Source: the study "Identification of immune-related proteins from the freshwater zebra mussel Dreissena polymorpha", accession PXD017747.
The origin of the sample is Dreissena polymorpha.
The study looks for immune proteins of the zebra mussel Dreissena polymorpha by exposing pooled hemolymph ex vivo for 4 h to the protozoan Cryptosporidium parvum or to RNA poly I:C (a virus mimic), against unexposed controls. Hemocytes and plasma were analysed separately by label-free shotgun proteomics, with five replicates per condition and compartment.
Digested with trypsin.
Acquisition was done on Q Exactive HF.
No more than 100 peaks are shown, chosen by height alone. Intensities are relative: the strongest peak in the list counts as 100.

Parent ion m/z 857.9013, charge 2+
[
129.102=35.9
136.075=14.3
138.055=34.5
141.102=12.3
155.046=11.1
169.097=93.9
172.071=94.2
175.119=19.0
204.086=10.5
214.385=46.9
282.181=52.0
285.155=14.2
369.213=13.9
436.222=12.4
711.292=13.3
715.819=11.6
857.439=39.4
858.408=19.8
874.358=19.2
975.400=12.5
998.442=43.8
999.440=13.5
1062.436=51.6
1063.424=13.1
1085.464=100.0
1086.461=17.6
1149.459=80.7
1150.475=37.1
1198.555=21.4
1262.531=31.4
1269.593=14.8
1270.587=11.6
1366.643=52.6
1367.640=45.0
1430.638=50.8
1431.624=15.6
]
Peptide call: GNLPALSSTYTQM(+15.99)C(+57.02)R (confident)
Chemical formula: C70H115N21O25S2 | Monoisotopic mass: 1713.7814 Da | Mass error: +3.9 ppm | Share of listed intensity explained: 76% | Backbone bonds with an ion: 8 of 14 | Source protein: EGF-like domain-containing protein (DPMN_004896, A0A9D4MSG1) | Protein positions: 48-62 | Order not shown by the fragments: G1-N2, P4-L6, T11-C14
Labelled peaks:
| m/z | ion |
|---|---|
| 1085.464 | y9-CH4SO |
| 172.071 | b2 |
| 169.097 | PA internal |
| 1149.459 | y9 |
| 1366.643 | y12-CH4SO |
| 282.181 | LPA internal |
| 1062.436 | y8 |
| 1430.638 | y12 |
| 1367.640 | y12-CH4SO isotope |
| 998.442 | y8-CH4SO |
| 1198.555 | y10-CH4SO |
| 874.358 | y6 |
| 175.119 | y1 |
| 1086.461 | y9-CH4SO isotope |
| 1269.593 | y11-CH4SO |
| 136.075 | Imm-Y |
| 285.155 | b3 |
| 369.213 | PALS internal |
| 999.440 | y8-CH4SO isotope |
| 711.292 | y5 |
| 975.400 | y7 |
| 436.222 | b5-NH3 |
| 141.102 | PA-CO internal |
| 715.819 | y12^2 |
| 1270.587 | y11-CH4SO isotope |
| 155.046 | b2-NH3 |